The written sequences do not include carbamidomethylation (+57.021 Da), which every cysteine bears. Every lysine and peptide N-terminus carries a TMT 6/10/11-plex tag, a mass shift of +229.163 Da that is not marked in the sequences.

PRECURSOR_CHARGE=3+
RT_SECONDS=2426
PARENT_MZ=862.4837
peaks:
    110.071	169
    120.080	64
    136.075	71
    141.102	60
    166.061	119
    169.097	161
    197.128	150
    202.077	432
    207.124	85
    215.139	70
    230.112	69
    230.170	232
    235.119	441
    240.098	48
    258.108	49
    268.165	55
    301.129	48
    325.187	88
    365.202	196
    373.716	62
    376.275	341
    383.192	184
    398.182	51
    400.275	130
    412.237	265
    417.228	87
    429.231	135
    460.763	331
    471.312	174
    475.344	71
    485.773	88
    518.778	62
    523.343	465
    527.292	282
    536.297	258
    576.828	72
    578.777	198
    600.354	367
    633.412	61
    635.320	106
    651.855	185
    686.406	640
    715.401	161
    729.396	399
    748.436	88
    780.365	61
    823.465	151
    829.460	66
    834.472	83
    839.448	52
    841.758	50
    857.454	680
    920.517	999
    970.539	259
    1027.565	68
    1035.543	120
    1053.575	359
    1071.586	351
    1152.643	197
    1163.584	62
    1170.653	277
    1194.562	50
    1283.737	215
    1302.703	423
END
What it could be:
1. GIAEEQLTVIPAVDPHYFK, 0.99
Chemical formula: C115[13C]8H191N25[15N]2O33; Monoisotopic mass: 2584.4307 Da; Mass error: -0.5 ppm; Intensity explained: 76%; Cleavages seen: 15 of 18; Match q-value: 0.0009; Precursor neutral mass: 2584.429 Da; Specificity: one end was not made by the enzyme
Assigned peaks:
- 110.071: H immonium
- 120.080: F immonium
- 136.075: Y immonium
- 141.102: internal-PA-CO
- 169.097: internal-PA
- 197.128: internal-LT-H2O
- 207.124: internal-PH-CO
- 215.139: internal-LT
- 230.112: internal-EQ-CO
- 230.170: cleaved tag
- 235.119: internal-PH
- 240.098: internal-EQ-H2O
- 258.108: internal-EQ
- 268.165: internal-PAV
- 301.129: internal-HY
- 376.275: y1
- 383.192: internal-PAVD
- 398.182: internal-PHY
- 400.275: b2
- 412.237: y4^2
- 460.763: y5^2
- 471.312: b3
- 523.343: y2
- 600.354: b4
- 651.855: y9^2
- 686.406: y3
- 729.396: b5
- 823.465: y4
- 829.460: a6
- 839.448: b6-H2O
- 857.454: b6
- 920.517: y5
- 970.539: b7
- 1035.543: y6
- 1053.575: b8-H2O
- 1071.586: b8
- 1152.643: b9-H2O
- 1170.653: b9
- 1283.737: b10
- 1302.703: y9

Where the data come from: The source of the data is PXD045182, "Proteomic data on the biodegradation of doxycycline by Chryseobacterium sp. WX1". Species: Chryseobacterium sp. P567. Recorded for this sample: strain: WX1; material: cells; time: 24 h; medium: doxycycline degradation medium. Proteolysis: trypsin. Acquisition details: instrument Orbitrap Exploris 480, fragmentation HCD.